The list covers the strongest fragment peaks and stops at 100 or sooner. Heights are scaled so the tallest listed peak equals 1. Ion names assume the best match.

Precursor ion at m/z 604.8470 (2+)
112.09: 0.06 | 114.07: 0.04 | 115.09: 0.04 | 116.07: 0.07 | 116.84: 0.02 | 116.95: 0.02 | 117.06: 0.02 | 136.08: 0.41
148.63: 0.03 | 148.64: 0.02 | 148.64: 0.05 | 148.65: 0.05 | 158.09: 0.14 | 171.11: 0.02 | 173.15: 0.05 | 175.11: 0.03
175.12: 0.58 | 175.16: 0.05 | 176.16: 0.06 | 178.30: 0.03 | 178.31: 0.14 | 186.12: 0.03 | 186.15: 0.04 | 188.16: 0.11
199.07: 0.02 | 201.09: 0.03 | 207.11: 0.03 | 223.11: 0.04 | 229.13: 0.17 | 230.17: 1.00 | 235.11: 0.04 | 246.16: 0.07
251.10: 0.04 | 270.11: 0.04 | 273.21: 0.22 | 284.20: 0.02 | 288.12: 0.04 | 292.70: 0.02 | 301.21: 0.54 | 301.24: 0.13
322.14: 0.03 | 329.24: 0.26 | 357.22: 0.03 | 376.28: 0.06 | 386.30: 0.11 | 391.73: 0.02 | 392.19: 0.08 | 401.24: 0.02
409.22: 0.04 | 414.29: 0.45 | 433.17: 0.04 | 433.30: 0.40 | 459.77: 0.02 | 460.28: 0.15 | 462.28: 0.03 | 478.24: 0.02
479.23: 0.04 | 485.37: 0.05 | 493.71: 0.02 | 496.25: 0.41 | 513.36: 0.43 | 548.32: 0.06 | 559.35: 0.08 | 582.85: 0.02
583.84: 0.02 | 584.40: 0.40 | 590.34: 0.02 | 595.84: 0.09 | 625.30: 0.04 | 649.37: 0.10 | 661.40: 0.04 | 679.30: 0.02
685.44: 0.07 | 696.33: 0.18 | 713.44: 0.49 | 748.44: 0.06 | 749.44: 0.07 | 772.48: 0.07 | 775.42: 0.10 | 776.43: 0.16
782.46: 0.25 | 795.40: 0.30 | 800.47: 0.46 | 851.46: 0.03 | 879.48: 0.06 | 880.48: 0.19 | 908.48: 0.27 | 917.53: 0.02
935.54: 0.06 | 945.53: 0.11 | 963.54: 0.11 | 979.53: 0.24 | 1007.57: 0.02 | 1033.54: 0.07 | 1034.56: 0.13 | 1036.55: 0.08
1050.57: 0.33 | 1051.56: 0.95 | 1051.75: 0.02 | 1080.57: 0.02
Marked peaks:
175.12,y1 +R
246.16,y2 +A
409.22,y3 +Y
496.25,y4 +S
625.30,y5 +E
696.33,y6 +A
795.40,y7 +V
908.48,y8 +I
301.21,b1 +[TMT6plex]-A
414.29,b2 +I
513.36,b3 +V
584.40,b4 +A
713.44,b5 +E
800.47,b6 +S
963.54,b7 +Y
158.09,y1-17
229.13,y2-17
392.19,y3-17
478.24,y4-18
479.23,y4-17
679.30,y6-17
782.46,b6-18
945.53,b7-18
273.21,a1
386.30,a2
485.37,a3
685.44,a5
772.48,a6
935.54,a7
595.84,parent-18^2
171.11,int. VA
201.09,int. AE
207.11,int. YA-28
223.11,int. SY-28
235.11,int. YA
251.10,int. SY
270.11,int. AES-18
284.20,int. IVA
288.12,int. AES
322.14,int. SYA
112.09,imm R-17
136.08,imm Y
230.17,cleaved tag
Candidate peptides:
- [TMT6plex]-AIVAESYAR, high
Modifications: a TMT 6/10/11-plex tag on the N-terminus
Chemical formula: C51[13C]4H90N13[15N]O16
Theoretical neutral mass: 1207.6764 Da
Error: +2.5 ppm
Matched intensity: 62%
Bond coverage: 8 of 8
Observed mass: 1207.679 Da
Order taken from the database: none
Likely co-fragmented peptide: [TMT6plex]-VMVTDGK[TMT6plex]/2 at m/z 604.36, with y1 376.28, y2 433.30, b2 460.28, y3 548.32, b3 559.35, y4 649.37, y5 748.44, b5 775.42, y6 879.48

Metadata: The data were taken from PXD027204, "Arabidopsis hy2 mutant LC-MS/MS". Source species: Arabidopsis thaliana. Conditions of this sample: strain: Col-4; material: seedlings; genotype: wild type; medium: half-strength Murashige and Skoog, 1% sucrose, agar; fraction: 5. The protease here was trypsin. Setup: Orbitrap Fusion Lumos, HCD.